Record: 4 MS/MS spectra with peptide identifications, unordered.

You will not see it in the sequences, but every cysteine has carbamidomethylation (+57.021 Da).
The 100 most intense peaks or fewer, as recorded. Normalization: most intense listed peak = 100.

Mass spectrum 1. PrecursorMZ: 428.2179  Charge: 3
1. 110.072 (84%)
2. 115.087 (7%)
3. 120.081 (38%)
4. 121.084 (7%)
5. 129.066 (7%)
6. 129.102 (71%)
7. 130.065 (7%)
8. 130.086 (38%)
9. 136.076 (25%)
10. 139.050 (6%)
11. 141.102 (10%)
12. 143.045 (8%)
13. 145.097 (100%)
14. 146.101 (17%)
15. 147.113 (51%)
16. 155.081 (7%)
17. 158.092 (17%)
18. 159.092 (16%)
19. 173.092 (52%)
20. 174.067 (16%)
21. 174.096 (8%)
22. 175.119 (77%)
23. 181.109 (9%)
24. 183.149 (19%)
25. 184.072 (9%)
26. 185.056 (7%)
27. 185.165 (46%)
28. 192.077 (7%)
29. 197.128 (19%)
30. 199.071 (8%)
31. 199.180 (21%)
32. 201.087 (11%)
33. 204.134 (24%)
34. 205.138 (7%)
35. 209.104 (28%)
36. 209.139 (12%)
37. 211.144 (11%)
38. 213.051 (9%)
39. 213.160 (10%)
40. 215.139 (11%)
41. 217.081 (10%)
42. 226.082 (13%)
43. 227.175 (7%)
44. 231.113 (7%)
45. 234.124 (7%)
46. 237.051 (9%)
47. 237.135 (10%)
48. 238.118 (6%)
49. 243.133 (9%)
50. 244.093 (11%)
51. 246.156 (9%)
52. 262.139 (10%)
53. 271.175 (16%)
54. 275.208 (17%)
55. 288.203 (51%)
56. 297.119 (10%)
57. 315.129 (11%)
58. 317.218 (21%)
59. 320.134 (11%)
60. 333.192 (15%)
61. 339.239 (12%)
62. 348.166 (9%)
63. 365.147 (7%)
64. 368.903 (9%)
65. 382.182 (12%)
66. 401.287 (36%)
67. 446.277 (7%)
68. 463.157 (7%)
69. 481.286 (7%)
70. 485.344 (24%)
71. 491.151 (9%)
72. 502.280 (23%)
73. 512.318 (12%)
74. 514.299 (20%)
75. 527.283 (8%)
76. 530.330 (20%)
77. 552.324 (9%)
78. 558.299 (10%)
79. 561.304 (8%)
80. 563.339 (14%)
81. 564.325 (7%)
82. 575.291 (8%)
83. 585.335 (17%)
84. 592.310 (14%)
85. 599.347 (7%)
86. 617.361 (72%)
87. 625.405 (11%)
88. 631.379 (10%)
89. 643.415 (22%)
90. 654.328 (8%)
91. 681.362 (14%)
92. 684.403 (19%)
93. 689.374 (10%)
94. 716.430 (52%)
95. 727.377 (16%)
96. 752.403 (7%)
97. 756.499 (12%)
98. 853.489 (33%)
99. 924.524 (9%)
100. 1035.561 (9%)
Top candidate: NDEAHVSEIIR
Conf.: 0.99
Molecular formula: C53H87N17O20
Calculated monoisotopic mass: 1281.6313 Da
Error: +0.4 ppm
Intensity explained: 28%
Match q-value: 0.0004
Observed mass: 1281.632 Da
Explained peaks:
- imm(H), 110.072
- y1-NH3, 158.092
- y1, 175.119
- b2-NH3, 213.051
- y2-NH3, 271.175
- y2, 288.203
- y3, 401.287
- y4-H2O, 512.318
- y9²⁺, 527.283
- y4, 530.330
- y5-H2O, 599.347
- y5, 617.361
- y6, 716.430
- y7, 853.489
- y8, 924.524
- y9-H2O, 1035.561

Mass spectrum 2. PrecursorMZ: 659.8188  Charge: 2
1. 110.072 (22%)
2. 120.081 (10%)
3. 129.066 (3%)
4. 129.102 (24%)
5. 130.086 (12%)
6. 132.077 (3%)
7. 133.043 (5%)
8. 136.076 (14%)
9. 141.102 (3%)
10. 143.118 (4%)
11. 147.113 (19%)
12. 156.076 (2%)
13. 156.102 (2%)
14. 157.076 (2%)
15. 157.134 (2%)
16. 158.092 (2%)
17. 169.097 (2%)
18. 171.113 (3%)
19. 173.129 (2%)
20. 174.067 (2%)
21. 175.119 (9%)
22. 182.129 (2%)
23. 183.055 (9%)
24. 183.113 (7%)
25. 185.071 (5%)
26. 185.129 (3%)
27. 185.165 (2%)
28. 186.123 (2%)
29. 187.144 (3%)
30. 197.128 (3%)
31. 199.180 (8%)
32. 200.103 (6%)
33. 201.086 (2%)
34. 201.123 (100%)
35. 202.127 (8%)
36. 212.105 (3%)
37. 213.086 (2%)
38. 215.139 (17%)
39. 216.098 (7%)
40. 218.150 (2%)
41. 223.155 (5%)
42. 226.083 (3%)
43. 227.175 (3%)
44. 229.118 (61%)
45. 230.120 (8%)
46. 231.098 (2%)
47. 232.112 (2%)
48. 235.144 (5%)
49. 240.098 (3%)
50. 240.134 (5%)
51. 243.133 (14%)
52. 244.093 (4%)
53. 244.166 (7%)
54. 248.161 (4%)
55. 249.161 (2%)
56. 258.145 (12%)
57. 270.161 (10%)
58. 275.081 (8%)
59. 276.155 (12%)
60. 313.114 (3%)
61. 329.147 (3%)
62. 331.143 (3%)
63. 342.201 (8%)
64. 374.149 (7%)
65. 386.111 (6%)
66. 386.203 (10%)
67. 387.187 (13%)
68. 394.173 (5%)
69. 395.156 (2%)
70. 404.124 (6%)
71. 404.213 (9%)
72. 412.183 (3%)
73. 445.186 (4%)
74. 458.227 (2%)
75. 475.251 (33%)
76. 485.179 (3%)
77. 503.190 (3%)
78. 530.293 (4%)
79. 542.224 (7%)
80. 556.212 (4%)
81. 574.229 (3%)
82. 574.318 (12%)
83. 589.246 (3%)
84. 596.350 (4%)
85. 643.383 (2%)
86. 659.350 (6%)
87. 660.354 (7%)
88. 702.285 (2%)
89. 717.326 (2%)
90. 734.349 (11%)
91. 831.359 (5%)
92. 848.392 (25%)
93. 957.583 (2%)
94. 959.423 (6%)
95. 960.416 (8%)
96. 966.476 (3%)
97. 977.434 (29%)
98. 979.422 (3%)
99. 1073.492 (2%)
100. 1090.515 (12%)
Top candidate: DLIENCVAQEK
Conf.: 0.99
Molecular formula: C54H91N15O21S
Calculated monoisotopic mass: 1317.6235 Da
Error: -0.3 ppm
Intensity explained: 70%
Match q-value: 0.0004
Observed mass: 1317.623 Da
Explained peaks:
- y1-H2O, 129.102
- y1-NH3, 130.086
- imm(C(cam)), 133.043
- VA-CO internal, 143.118
- y1, 147.113
- VA internal, 171.113
- LI-CO internal, 199.180
- AQ internal, 200.103
- a2, 201.123
- a2 13C, 202.127
- IE-CO internal, 215.139
- EN-CO internal, 216.098
- EN-H2O internal, 226.083
- LI internal, 227.175
- b2, 229.118
- b2 13C, 230.120
- IE internal, 243.133
- EN internal, 244.093
- y2-H2O, 258.145
- NC internal, 275.081
- y2, 276.155
- AQE internal, 329.147
- CVA internal, 331.143
- b3, 342.201
- NCV internal, 374.149
- ENC-H2O internal, 386.111
- y3-H2O, 386.203
- y3-NH3, 387.187
- ENC internal, 404.124
- y3, 404.213
- NCVA internal, 445.186
- y4-NH3, 458.227
- y4, 475.251
- ENCV internal, 503.190
- y5, 574.318
- y6-NH3, 717.326
- y6, 734.349
- y7-NH3, 831.359
- y7, 848.392
- y8-H2O, 959.423
- y8-NH3, 960.416
- y8, 977.434
- y9-NH3, 1073.492
- y9, 1090.515

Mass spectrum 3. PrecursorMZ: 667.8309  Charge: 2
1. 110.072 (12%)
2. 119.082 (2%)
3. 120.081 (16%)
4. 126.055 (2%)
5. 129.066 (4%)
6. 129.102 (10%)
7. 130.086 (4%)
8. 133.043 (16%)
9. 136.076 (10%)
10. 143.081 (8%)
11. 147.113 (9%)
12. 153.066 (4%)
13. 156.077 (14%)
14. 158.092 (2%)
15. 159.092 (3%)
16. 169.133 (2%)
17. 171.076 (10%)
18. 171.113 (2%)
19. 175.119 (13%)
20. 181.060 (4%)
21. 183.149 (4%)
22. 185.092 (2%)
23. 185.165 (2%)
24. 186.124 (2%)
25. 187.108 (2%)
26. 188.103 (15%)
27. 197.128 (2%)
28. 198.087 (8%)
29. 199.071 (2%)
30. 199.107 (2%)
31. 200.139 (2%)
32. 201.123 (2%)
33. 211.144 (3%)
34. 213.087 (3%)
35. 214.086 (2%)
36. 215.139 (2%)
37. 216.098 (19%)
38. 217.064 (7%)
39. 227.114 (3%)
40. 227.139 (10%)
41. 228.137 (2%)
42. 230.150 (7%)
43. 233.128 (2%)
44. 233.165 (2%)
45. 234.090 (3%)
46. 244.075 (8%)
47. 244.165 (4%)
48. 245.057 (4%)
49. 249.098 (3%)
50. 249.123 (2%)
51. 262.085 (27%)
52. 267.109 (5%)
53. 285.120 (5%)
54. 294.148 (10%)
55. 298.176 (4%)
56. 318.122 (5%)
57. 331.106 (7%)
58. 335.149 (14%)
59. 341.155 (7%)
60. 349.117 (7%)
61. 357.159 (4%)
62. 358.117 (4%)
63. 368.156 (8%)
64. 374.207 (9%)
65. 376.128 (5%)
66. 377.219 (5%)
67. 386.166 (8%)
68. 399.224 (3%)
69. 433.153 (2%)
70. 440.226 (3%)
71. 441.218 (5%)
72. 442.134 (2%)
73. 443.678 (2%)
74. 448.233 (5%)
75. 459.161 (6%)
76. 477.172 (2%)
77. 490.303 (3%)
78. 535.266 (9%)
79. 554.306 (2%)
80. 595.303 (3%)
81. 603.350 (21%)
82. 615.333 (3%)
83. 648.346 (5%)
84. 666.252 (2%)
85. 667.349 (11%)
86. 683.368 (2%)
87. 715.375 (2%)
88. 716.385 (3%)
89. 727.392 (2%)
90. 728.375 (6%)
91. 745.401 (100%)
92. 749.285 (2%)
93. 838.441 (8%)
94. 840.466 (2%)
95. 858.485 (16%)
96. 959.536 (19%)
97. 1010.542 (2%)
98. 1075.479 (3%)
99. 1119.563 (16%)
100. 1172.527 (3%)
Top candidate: NTCTLPLSICR
Conf.: 0.99
Molecular formula: C54H95N17O18S2
Calculated monoisotopic mass: 1333.6482 Da
Error: -0.7 ppm
Intensity explained: 50%
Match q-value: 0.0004
Observed mass: 1333.647 Da
Explained peaks:
- imm(C(cam)), 133.043
- y1-NH3, 158.092
- y1, 175.119
- LP-CO internal, 183.149
- a2, 188.103
- TL-H2O internal, 197.128
- b2-H2O, 198.087
- b2-NH3, 199.071
- LS internal, 201.123
- LP internal, 211.144
- TL internal, 215.139
- b2, 216.098
- TC-CO internal, 234.090
- TC-H2O internal, 244.075
- TC internal, 262.085
- PLS internal, 298.176
- y2-NH3, 318.122
- y2, 335.149
- b3-H2O, 358.117
- b3, 376.128
- y3, 448.233
- b4-H2O, 459.161
- b4, 477.172
- y4, 535.266
- y5, 648.346
- y6-H2O, 727.392
- y6-NH3, 728.375
- y6, 745.401
- y7, 858.485
- y8, 959.536
- y9, 1119.563

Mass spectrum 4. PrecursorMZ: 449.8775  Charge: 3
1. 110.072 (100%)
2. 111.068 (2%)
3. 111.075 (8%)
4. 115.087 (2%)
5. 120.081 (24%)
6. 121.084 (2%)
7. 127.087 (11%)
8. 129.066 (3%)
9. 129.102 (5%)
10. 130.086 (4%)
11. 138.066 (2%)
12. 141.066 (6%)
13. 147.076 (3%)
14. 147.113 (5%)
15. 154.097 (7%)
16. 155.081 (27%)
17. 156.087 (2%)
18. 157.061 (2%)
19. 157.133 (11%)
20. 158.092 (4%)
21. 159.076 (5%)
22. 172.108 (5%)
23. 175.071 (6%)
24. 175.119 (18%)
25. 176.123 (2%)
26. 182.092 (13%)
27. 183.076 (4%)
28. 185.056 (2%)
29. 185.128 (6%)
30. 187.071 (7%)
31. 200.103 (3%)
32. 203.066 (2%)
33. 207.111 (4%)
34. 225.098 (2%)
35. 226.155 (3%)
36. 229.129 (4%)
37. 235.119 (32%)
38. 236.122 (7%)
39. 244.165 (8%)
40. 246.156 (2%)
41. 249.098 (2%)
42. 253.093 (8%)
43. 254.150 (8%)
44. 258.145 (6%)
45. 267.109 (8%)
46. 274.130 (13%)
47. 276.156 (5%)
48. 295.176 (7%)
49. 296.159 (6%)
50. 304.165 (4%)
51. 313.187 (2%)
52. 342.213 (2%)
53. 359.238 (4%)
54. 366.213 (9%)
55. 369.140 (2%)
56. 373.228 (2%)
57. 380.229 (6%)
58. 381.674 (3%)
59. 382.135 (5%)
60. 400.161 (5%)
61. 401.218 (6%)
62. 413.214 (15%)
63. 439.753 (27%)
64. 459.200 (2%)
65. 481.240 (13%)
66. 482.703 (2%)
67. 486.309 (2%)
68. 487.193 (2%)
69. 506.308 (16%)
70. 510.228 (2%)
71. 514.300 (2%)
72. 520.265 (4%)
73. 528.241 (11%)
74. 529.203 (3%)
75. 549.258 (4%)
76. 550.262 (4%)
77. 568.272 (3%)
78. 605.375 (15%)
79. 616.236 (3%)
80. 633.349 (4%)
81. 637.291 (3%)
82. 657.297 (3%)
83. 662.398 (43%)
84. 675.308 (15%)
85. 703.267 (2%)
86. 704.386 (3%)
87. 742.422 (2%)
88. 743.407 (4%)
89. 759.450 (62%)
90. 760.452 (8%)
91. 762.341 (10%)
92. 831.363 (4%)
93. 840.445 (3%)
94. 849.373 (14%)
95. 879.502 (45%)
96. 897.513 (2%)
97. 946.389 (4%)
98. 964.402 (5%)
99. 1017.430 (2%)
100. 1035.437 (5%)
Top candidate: QALADSSFDHEK
Conf.: 0.99
Molecular formula: C57H86N16O22
Calculated monoisotopic mass: 1346.6103 Da
Error: +0.3 ppm
Intensity explained: 40%
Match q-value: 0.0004
Observed mass: 1346.611 Da
Explained peaks:
- imm(H), 110.072
- imm(H) 13C, 111.075
- imm(F), 120.081
- imm(F) 13C, 121.084
- y1-H2O, 129.102
- y1-NH3, 130.086
- y1, 147.113
- a2, 172.108
- b2-H2O, 182.092
- b2-NH3, 183.076
- b2, 200.103
- y3²⁺, 207.111
- y2-H2O, 258.145
- y2, 276.156
- b3-H2O, 295.176
- b3-NH3, 296.159
- b3, 313.187
- b4-H2O, 366.213
- y6²⁺, 381.674
- DHE internal, 382.135
- FDH internal, 400.161
- y3, 413.214
- b5-H2O, 481.240
- y8²⁺, 482.703
- SFDH internal, 487.193
- y4-H2O, 510.228
- y4, 528.241
- FDHE internal, 529.203
- b6-H2O, 568.272
- y5-H2O, 657.297
- y5, 675.308
- y6, 762.341
- y7-H2O, 831.363
- y7, 849.373
- y8-H2O, 946.389
- y8, 964.402
- y9-H2O, 1017.430
- y9, 1035.437

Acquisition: Species listed for the study: Spodoptera frugiperda and Trichoplusia ni. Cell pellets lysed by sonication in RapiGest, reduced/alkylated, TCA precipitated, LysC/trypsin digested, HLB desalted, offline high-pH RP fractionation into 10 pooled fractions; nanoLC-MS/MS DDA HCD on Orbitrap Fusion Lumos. Protein digestion was performed with trypsin. Charge deconvolution was applied to those fragments whose charge was readable.